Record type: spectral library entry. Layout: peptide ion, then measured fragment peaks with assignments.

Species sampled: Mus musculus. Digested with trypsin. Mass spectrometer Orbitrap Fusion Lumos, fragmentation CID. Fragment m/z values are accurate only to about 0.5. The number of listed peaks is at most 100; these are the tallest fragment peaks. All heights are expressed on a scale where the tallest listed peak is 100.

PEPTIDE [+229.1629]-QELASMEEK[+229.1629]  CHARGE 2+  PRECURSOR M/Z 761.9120
730.08	100
744.09	72
532.42	42
740.54	34 b5-H2O
1365.76	33
487.39	33 b2
734.65	32
852.51	31 y5
671.43	29 b4
923.53	28 y6
600.42	28 b3
1036.68	27 y7
728.80	27
752.88	27 parent-H2O 2+
1364.75	26
1165.61	25 y8
1367.72	23
1147.61	22 b8
742.41	21
1018.55	20 b7
746.82	19
725.91	19
531.40	18
505.38	18 y2
1368.71	18
745.80	17
706.06	17
731.27	17
376.33	16 y1
847.06	16
735.46	16
720.47	15
418.26	15
1366.71	15
718.25	15
634.41	14 y3
739.70	14
721.66	14
733.45	13
681.08	13
741.55	13 b5-H2O M+1
419.32	13
727.51	13
714.23	13
732.29	12
865.34	12
694.11	12
599.40	12
685.62	12
753.55	12
504.42	12
386.67	12
738.86	12
716.13	12
649.00	11
889.52	11 b6
358.24	11 b1
703.28	11
1152.92	11
750.02	11
713.17	11
708.06	11
748.57	11
674.64	10
785.35	10
737.81	10
871.54	10 b6-H2O
683.25	9
697.75	9
230.25	9
700.32	9
638.32	9
687.78	9
717.18	9
648.09	9
770.83	9
659.49	9
503.32	9
723.70	9
715.16	9
899.00	9
705.11	8
1293.73	8
772.46	8
709.05	8
712.07	8
684.37	8
706.88	8
747.61	8
701.31	8
1348.69	7
722.77	7
654.34	7 b4-NH3
702.26	7
653.54	7 b4-H2O
736.29	7
690.77	7
689.67	7
660.52	7
330.30	7 a1
Reliability: very high, 99%

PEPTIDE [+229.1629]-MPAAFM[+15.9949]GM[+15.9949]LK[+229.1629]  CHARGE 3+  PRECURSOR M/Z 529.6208
508.46	100
549.85	90 b8 2+
376.30	84 y1
476.40	64 b7 2+
489.36	60 y2
447.84	55 b6 2+
520.63	55
513.21	50
693.43	36 y4
420.84	35 y5 2+
511.86	33
494.15	33 y6 2+
747.39	32 b5
347.30	30 y4 2+
675.70	29
515.09	28
606.34	27 b9 2+
473.30	26
374.32	24 b5 2+
600.33	24 b4
502.51	22
894.43	21 b6
523.46	20
441.98	16
517.61	16
501.26	15 a3
497.74	15
490.39	14 y2 M+1
494.87	14
377.23	14 y1 M+1
515.78	13
797.50	13
514.04	13
485.30	12
636.36	12 y3
684.42	12
694.40	11 y4 M+1
230.21	11
488.20	11
716.35	10
519.00	10
415.98	10
463.35	9
748.40	9 b5 M+1
661.94	9
511.25	8 b3-H2O
507.37	8
499.16	8
205.08	8
669.82	8
315.38	8
472.40	7
504.90	7
951.50	7 b7
656.46	7
458.13	7
352.05	7
543.55	7
706.52	6
480.81	6
601.35	6 b4 M+1
465.31	6
571.33	6
895.36	6 b6 M+1
509.29	6
500.21	6
613.73	6
516.42	6
510.63	6
375.29	6
484.57	6
903.50	6
884.56	6
467.81	6
446.45	6
389.00	6
901.61	5
492.71	5
318.51	5
479.65	5
456.30	5
361.19	5 b1
475.11	5
521.51	5
483.55	5
681.04	5
522.57	5
343.17	5
900.50	5
617.37	5
549.07	5
604.30	5
474.28	5
649.06	4
778.26	4
540.00	4
620.48	4
560.34	4
671.31	4
457.33	4
Reliability: very high, 99%

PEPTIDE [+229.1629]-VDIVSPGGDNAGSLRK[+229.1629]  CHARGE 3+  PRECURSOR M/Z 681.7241
487.92	100 y7 2+
800.65	73 y14 2+
943.29	58
444.26	48 b2
944.25	47
743.75	44 y13 2+
945.15	33
1069.61	31 b9
650.81	29 y11 2+
694.51	24 y12 2+
656.42	23 b4
857.88	22 y15 2+
858.49	19
557.34	19 b3
907.71	19
843.59	18 y6-NH3
744.49	16
628.30	14
651.42	13
376.30	11 y1
672.68	11
670.05	11
230.08	10
479.55	10
772.51	10 y5-NH3
329.28	9 b1
1070.55	9 b9 M+1
663.64	9
725.46	9 b5-H2O
665.60	8
834.51	8 b15 2+
671.55	7
642.19	7
666.79	7
605.31	7
675.86	6
660.71	6
934.64	6
972.57	6
1300.76	6 y11
657.41	6 b4 M+1
471.76	6
661.48	5
1387.76	5 y12
445.18	5 b2 M+1
849.46	5
926.09	5
974.68	5 y7
649.66	5
536.49	5
1301.79	5 y11 M+1
816.42	5
829.49	5
890.45	4
487.14	4
820.81	4
936.27	4
604.43	4
301.30	4 a1
799.62	4
633.56	4
558.30	4 b3 M+1
664.37	4
478.68	4
615.56	4
550.68	4
935.60	4
889.65	4
715.36	4
592.37	4 b10 2+
659.84	4
773.51	3 y5-NH3 M+1
515.33	3 y2-NH3
430.84	3
625.38	3
599.43	3
971.59	3
830.42	3
789.44	3 y5
1203.78	3 y10
330.19	3
662.59	3
668.02	3
720.32	3
629.34	3
594.41	3
591.27	3
574.58	3
778.47	3
1204.66	3 y10 M+1
645.87	3
928.24	3
805.12	3
954.58	3 b8
602.40	3 y10 2+
617.33	3
769.67	3
608.16	3
541.83	3
898.75	3
Reliability: very high, 99%

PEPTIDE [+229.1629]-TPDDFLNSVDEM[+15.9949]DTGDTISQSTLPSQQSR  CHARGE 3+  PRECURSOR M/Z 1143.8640
1355.88	100 b23-H2O 2+
702.42	96 y6
1218.70	39 y11 or b9
1364.85	16 b23 2+
1290.32	16
1257.72	15 b21 2+
1346.82	15
703.39	15 y6 M+1
1097.52	14 b18-H2O 2+ or y20-H2O 2+
1003.58	12 y9
1098.19	10
1032.60	10 b7
1219.68	9
815.47	9 y7
1299.29	8 b22-H2O 2+
1462.73	8 b11
1041.06	7
1205.23	7 b20-H2O 2+
1049.90	6
1106.42	6
918.55	6 b6
1248.67	5
916.60	5 y8
1333.71	5 b10
1088.80	5
1214.27	5 b20 2+
1609.73	4 b12
1825.81	4 b14
1281.07	4
1200.61	4
1119.59	4 b8
1004.60	3
1107.02	3
1492.68	3 y27-H2O 2+
1125.75	3
805.36	3 b5
1107.87	3
1338.18	3
1196.37	3
684.45	3 y6-H2O
1031.88	3
1715.43	3
967.50	2
1332.72	2
913.62	2 b14 2+
1361.66	2
1177.19	2
1724.78	2 b13
1281.77	2
1201.67	2
1050.51	2
1826.83	2 b14 M+1
816.45	2 y7 M+1
1997.84	2 b16
1510.66	2
1379.47	2
1127.91	2
1089.92	2
1463.79	2 b11 M+1
1610.69	2 b12 M+1
685.43	2
1033.61	2 b7 M+1
1347.66	2
1101.64	2
1117.34	2
1080.75	2
976.28	2
1342.44	2
1083.66	2
658.34	2
1357.25	2
1112.05	2
1084.70	2
1220.46	2
1547.80	2 y14
968.57	2
863.23	2
1585.00	2
1792.77	2
1432.80	2
1095.57	2
1079.63	2
1308.33	2
1116.62	2
1074.57	2
1191.46	2
1115.69	2
1511.78	2
1343.30	2
1334.72	1 b10 M+1
1209.49	1
1258.73	1
1041.82	1
1362.66	1
1182.53	1
1131.63	1
1102.80	1
1063.64	1
1217.67	1
1331.81	1
Reliability: very high, 99%